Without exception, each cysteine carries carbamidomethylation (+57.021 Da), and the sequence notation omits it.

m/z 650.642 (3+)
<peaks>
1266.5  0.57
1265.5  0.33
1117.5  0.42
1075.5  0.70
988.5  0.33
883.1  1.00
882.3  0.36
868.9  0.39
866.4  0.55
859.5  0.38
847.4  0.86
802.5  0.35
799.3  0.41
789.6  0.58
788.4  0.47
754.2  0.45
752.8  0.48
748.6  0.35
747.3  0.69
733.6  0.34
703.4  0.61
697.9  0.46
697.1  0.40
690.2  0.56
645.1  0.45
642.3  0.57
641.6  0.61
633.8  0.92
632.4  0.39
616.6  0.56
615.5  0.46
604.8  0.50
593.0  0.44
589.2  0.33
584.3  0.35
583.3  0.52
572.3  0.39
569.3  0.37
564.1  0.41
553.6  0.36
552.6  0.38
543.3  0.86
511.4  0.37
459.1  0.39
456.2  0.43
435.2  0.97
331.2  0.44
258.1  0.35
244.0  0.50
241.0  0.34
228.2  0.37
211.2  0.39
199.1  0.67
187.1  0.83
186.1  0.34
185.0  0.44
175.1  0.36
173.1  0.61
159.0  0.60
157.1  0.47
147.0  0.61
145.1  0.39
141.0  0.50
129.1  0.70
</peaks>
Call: ADADALKAAQEYEN(+0.98)NTPK
Probability: 90%
Runners-up: ADADALKAAQEYENN(+0.98)TPK (5%)
Localization is not certain.
Modifications: deamidation on N14; Elemental formula: C82H128N22O33; Cleavages seen: 10 of 17; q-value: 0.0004; Observed mass: 1948.904 Da; Stretches of unproven order: A1-D2, L6-K7, A8-E11, E13-N14, N15-T16
Explained peaks, assuming the first:
y1-H2O	129.1
y1	147.0
a2	159.0
b2	187.1
y2	244.0
b3	258.1
y4	459.1
y6	703.4
y13²⁺	754.2
y14²⁺	789.6
y15²⁺	847.4
y7	866.4
y16²⁺	882.3
y11	1265.5

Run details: Proteins were cut into peptides with trypsin. The instrument in this experiment was Orbitrap Fusion; ions were fragmented by HCD. The fragment scans are low resolution (about ±0.5 m/z).